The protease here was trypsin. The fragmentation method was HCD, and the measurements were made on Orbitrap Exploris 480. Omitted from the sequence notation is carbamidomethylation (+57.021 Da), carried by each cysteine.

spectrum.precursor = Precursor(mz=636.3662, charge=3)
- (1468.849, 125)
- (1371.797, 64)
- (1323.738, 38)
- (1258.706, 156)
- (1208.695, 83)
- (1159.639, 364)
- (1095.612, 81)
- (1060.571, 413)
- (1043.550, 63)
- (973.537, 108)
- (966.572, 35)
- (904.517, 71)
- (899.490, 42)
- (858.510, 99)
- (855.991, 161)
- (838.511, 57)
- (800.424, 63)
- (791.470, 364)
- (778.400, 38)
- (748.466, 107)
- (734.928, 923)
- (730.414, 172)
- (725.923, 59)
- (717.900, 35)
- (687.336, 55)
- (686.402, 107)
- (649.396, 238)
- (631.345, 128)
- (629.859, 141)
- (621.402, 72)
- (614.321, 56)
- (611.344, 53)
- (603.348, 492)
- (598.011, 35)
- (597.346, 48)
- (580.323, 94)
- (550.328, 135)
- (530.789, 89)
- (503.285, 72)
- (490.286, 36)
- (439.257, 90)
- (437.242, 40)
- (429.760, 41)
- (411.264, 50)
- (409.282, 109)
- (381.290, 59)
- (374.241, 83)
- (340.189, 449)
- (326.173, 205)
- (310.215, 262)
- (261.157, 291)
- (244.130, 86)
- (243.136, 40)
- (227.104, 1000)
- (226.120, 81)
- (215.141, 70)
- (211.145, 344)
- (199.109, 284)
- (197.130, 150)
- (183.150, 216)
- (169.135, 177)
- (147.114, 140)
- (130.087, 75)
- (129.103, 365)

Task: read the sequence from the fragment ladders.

Given a precursor m/z of 636.3662 and a charge of 3+, the neutral mass equals 1906.077 Da.

y ladder, starting at 19.018 for water plus a proton, read from the C-terminus:
y1 147.114: +128.096 = K
y2 261.157: +114.043 = N
y3 374.241: +113.084 = L/I
y4 503.285: +129.044 = E
y5 631.345: +128.060 = Q
y6 730.414: +99.069 = V
y7 858.510: +128.096 = K
y8 973.537: +115.027 = D
y9 1060.571: +87.034 = S
y10 1159.639: +99.068 = V
y11 1258.706: +99.067 = V
y12 1371.797: +113.091 = L/I
y13 1468.849: +97.052 = P
Last y ion to MH+: 438.24 = a stretch of undetermined residues

b series, N-terminal residue first, counted from a proton (1.007):
b2 197.130: +196.123 = a gap that fits P + V (order open)
b3 326.173: +129.043 = E
b4 439.257: +113.084 = L/I
b6 649.396: +210.139 = a gap that fits L/I + P (order open)
b7 748.466: +99.070 = V

So far the sequence reads <196.123>ELPLVVSDKVQELNK, with masses in place of the unread parts. L stands for leucine or isoleucine, which have the same mass.

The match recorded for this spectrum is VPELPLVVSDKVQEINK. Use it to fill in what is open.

- VP: calculated 196.121, observed 196.123
Its calculated mass is 1906.078 Da, and the precursor gives 1906.077.

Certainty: firm
Fragment annotation: 227.10 = int(PE); 734.93 = y13++; 603.35 = y16+++; 340.19 = int(PEL); 1060.57 = y9; 129.10 = y1-H2O; 791.47 = y14++; 1159.64 = y10; 211.15 = int(LP); 261.16 = y2; 199.11 = int(PE-CO); 310.22 = int(PLV); 649.40 = b6; 183.15 = int(LP-CO); 326.17 = b3; 169.14 = a2; 730.41 = y6; 855.99 = y15++; 1258.71 = y11; 197.13 = b2; 629.86 = y11++; 147.11 = y1; 550.33 = int(PELPL); 631.35 = y5; 1468.85 = y13; 409.28 = int(PLVV); 973.54 = y8; 686.40 = y12++; 748.47 = b7; 858.51 = y7; 580.32 = y10++; 439.26 = b4; 530.79 = y9++; 244.13 = y2-NH3; 374.24 = y3; 130.09 = y1-NH3; 503.29 = y4; 621.40 = a6; 904.52 = y16++; 215.14 = int(EL-CO); 1371.80 = y12; 1043.55 = y9-NH3; 725.92 = y13-H2O++; 614.32 = y5-NH3; 611.34 = int(PLVVSD); 411.26 = a4; 429.76 = y7++; 243.14 = int(EL); 437.24 = int(PELP)